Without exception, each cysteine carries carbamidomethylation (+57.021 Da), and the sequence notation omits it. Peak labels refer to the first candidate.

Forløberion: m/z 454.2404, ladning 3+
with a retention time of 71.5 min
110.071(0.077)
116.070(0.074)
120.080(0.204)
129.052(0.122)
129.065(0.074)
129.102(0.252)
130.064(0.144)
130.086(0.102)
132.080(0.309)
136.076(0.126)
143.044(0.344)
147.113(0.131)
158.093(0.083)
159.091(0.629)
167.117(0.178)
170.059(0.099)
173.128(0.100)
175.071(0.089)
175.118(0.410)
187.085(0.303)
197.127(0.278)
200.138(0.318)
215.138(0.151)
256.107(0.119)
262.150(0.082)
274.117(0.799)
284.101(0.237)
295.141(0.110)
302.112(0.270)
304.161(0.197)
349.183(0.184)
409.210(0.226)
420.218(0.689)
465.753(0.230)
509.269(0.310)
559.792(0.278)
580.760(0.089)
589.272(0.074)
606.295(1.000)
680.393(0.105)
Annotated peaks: no ion series assigned
What it could be: unassigned
Observed mass: 1359.699 Da

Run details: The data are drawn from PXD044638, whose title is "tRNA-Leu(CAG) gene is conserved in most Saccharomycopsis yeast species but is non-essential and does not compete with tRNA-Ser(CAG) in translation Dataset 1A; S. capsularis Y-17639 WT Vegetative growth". organism=Saccharomycopsis capsularis. Experimental condition: strain: NRRL Y-17639; genotype: wild type; material: cells; medium: YPD agar; time: vegetative growth, 3 days. Peptides were produced with trypsin as the protease. Precursors were fragmented using HCD; instrument: Q Exactive.